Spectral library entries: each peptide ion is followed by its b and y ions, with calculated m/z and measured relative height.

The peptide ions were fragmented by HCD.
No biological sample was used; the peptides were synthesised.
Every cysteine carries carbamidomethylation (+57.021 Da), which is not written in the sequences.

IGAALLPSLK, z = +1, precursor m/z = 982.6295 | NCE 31
147.113;5 y1
242.150;2 b3
260.197;6 y2
313.187;33 b4
347.229;3 y3
426.271;57 b5
444.282;100 y4
539.355;14 b6
557.366;15 y5
670.450;6 y6
723.440;4 b8
741.487;2 y7

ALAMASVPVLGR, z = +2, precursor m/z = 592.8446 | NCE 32
175.119;3 y1
185.128;45 b2
232.140;4 y2
256.166;53 b3
345.224;2 y3
387.206;8 b4
444.293;1 y4
458.243;3 b5
541.346;100 y5
545.275;2 b6
640.414;18 y6
727.446;72 y7
798.483;79 y8
929.524;42 y9
1000.561;41 y10

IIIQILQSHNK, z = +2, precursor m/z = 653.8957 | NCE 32
147.113;19 y1
227.175;100 b2
261.156;18 y2
340.259;14 b3
398.215;15 y3
468.318;23 b4
484.270;9 y8 2+
485.247;27 y4
540.812;39 y9 2+
581.402;10 b5
597.354;8 y10 2+
613.305;24 y5
726.389;64 y6
839.473;58 y7
967.532;48 y8
1080.616;59 y9